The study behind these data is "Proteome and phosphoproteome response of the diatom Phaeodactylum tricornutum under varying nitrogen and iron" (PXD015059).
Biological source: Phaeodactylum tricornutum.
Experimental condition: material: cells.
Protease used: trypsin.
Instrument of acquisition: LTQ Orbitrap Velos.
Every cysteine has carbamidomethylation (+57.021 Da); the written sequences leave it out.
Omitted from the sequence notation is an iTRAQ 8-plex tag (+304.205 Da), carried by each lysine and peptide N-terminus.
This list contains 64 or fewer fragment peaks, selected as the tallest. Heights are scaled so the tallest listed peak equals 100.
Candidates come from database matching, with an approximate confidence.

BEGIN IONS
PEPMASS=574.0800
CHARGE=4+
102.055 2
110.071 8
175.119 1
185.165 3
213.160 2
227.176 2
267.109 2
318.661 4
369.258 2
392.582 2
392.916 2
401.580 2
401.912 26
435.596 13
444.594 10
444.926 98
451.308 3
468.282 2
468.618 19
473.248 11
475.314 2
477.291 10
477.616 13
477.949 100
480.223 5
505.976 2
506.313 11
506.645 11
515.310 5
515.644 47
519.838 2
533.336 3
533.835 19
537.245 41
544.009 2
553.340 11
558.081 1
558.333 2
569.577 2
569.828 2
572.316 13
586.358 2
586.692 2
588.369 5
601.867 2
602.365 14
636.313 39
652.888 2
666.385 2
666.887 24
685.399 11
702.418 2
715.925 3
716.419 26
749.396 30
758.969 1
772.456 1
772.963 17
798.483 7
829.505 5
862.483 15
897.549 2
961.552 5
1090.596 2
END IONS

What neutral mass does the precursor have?
Multiplying (m/z − 1.00728) by 4 gives a neutral mass of 2292.291 Da.

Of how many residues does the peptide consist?
Peptide length = 15 residues.

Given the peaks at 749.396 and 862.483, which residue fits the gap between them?
The difference is 113.087, which corresponds to leucine or isoleucine (L/I), residue mass 113.084.

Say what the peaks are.
175.12 [y(1)+], 480.22 [y(4)+], 537.25 [y(5)+], 636.31 [y(6)+], 318.66 [y(6)++], 749.40 [y(7)+], 862.48 [y(8)+], 961.55 [y(9)+], 1090.60 [y(10)+], 369.26 [b(1)++], 477.29 [b(3)++], 533.84 [b(4)++], 602.37 [b(5)++], 401.91 [b(5)+++], 666.89 [b(6)++], 444.93 [b(6)+++], 716.42 [b(7)++], 477.95 [b(7)+++], 772.96 [b(8)++], 515.64 [b(8)+++], 829.51 [b(9)++], 553.34 [b(9)+++], 586.36 [b(10)+++], 473.25 [y(5)-CH4SO+], 572.32 [y(6)-CH4SO+], 685.40 [y(7)-CH4SO+], 798.48 [y(8)-CH4SO+], 897.55 [y(9)-CH4SO+], 558.08 [p-CH4SO++++], 569.58 [p-H2O++++], 569.83 [p-NH3++++], 185.17 [int VI-CO], 213.16 [int VI], 227.18 [int IL], 267.11 [int HE], 102.06 [immonium E], 110.07 [immonium H], 558.33 [p-CH4SO++++ isotope], 586.69 [b(10)+++ isotope]

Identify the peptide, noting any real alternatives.
1. KSEIHEVILVGGM(ox)TR (confidence 99%)

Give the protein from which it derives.
Molecular chaperone DnaK (PTTT1_LOCUS3338, A0A8J9T522), residues 10 to 24.

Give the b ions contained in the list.
b1, b3, b4, b5, b6, b7, b8, b9 and b10.

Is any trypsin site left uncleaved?
The number of missed sites is 1: after K1.